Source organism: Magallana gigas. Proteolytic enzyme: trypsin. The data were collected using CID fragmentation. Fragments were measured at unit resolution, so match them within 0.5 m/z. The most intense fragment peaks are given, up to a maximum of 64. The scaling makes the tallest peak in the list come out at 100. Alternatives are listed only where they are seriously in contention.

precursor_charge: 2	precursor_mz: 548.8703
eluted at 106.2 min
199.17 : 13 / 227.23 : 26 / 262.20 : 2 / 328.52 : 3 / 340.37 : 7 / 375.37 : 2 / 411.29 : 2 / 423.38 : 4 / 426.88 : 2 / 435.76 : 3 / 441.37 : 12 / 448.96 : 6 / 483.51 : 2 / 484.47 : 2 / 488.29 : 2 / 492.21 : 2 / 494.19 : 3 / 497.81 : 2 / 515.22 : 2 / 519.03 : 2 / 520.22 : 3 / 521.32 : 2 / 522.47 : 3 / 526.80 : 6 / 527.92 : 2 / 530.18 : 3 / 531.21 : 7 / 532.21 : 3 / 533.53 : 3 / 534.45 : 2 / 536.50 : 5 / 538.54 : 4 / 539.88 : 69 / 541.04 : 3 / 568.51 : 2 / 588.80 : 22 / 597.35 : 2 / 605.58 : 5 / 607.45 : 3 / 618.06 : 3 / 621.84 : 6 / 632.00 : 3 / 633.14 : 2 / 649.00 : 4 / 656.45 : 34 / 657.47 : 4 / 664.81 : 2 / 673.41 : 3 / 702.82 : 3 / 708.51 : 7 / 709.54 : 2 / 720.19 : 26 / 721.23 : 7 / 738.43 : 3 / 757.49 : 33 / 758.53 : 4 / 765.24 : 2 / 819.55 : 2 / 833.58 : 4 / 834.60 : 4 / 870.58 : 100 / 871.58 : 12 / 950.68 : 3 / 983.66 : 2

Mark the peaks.
656.45 (y6) | 757.49 (y7 +T) | 870.58 (y8 +L) | 983.66 (y9 +L) | 227.23 (b2 +IL) | 340.37 (b3 +L) | 441.37 (b4 +T) | 538.54 (b5 +P) | 738.43 (b7 +IS) | 950.68 (b9 +VL) | 423.38 (b4-H2O) | 819.55 (b8-H2O) | 199.17 (a2) | 539.88 (precursor-H2O++) | 657.47 (y6 iso1) | 758.53 (y7 iso1) | 871.58 (y8 iso1)

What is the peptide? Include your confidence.
ILLTPISVLK - 0.99

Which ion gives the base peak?
m/z 870.58, ion y8, the last 8 residues (LTPISVLK), charge 1+.

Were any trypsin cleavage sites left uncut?
None present.